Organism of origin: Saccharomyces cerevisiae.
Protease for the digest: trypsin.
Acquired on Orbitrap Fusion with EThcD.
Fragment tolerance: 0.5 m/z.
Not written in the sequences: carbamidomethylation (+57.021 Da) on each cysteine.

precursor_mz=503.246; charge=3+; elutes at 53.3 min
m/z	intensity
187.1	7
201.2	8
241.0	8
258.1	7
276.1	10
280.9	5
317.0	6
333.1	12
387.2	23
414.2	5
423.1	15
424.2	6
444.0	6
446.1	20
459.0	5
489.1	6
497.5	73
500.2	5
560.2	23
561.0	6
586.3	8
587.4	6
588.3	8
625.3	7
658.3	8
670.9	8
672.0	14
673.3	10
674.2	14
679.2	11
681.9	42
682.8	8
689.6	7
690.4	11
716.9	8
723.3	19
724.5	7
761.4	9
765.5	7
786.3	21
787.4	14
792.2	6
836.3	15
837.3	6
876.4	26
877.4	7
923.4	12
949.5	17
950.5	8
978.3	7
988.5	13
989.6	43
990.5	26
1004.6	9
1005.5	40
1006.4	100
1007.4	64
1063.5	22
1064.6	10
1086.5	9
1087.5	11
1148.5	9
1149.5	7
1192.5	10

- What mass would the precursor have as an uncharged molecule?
  The value is 1506.716 Da, the product of (m/z − 1.00728) and 3.

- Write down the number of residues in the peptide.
  A total of 11 residues.

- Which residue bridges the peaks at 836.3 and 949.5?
  The distance between the peaks is 113.2, which fits the residue mass of leucine or isoleucine (L/I), 113.1.

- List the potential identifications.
  EEFYHILNEWK
How sure: very high
Close rivals: nothing close

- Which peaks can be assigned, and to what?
  276.1 c2, 317.0 z2, 333.1 y2, 423.1 c3, 446.1 z3, 497.5 parent-H2O^3, 560.2 z4, 586.3 c4, 673.3 z5, 681.9 z10^2, 723.3 c5, 786.3 z6, 836.3 c6, 923.4 z7, 949.5 c7, 1063.5 c8, 1086.5 z8, 1192.5 c9

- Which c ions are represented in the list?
  c2, c3, c4, c5, c6, c7, c8 and c9.

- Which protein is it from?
  Methylenetetrahydrofolate reductase 2 (MET13, P53128), residues 544 to 554.

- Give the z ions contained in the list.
  z2, z3, z4, z5, z6, z7, z8 and z10.

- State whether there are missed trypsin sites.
  No.